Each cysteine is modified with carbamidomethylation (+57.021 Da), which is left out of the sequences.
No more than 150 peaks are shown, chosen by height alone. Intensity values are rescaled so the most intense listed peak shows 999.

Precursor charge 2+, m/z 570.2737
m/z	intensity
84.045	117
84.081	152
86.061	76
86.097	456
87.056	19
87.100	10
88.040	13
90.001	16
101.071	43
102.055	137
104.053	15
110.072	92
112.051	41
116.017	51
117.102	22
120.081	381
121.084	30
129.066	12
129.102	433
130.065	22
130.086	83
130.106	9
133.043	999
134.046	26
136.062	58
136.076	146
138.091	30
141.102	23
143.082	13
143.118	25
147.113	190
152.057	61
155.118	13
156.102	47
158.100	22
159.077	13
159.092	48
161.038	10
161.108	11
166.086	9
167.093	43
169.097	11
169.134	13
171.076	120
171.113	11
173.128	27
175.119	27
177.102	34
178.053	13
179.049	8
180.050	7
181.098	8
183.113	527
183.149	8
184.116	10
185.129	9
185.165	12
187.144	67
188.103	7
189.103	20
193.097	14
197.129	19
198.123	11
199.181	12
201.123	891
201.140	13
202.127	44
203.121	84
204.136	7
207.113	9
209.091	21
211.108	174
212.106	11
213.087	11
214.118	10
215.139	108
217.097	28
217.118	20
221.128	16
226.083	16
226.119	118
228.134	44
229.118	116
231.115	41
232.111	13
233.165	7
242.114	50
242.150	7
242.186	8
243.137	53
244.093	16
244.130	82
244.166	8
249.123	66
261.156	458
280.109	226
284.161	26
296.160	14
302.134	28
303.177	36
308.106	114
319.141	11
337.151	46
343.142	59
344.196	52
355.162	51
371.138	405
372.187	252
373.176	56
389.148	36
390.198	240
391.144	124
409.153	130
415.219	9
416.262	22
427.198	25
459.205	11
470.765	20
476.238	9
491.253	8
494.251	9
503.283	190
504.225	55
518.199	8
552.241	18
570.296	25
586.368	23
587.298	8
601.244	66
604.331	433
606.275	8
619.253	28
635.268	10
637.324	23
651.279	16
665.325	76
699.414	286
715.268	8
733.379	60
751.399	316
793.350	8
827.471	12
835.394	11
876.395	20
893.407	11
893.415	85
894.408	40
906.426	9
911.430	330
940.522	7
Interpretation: EVCFTIENK (99%)
Modifications: only the fixed ones
Chemical formula: C49H78N12O17S
Monoisotopic mass: 1138.5329 Da
Precursor error: -0.0 ppm
Cleavages seen: 7 of 8
Source protein: Staphylococcal nuclease domain-containing protein 1 (Snd1, Q78PY7)
Ions assigned: imm E-18 84.045, imm K-17 84.081, imm L/I 86.097, imm N 87.056, imm L/I+i 87.100, a1 102.055, imm F 120.081, imm F+i 121.084, y1-18 129.102, y1-17 130.086, y1-18+i 130.106, imm C(cam) 133.043, imm C(cam)+i 134.046, y1 147.113, internal-TI-28 187.144, internal-TI-18 197.129, a2 201.123, a2+i 202.127, b2-18 211.108, internal-TI 215.139, internal-FT-28 221.128, internal-EN-18 226.083, b2 229.118, y4-18(2+) 243.137, internal-EN 244.093, y2-17 244.130, internal-FT 249.123, y2 261.156, internal-CF 308.106, b3-18 371.138, y3-18 372.187, y3-17 373.176, b3 389.148, y3 390.198, internal-CFT-18 391.144, internal-CFT 409.153, internal-FTIE 491.253, y4 503.283, y5-17 587.298, y5 604.331, b5-18 619.253, y6 751.399, y7-18 893.415, y7-17 894.408, y7 911.430

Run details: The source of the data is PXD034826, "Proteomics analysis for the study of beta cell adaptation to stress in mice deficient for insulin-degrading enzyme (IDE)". This sample is of Mus musculus origin. Recorded for this sample: strain: NOD; material: pancreatic islets. Digestion of the proteins employed trypsin. What were the spectra measured on? timsTOF. Where isotope peaks gave a fragment's charge, it was converted to its singly charged m/z.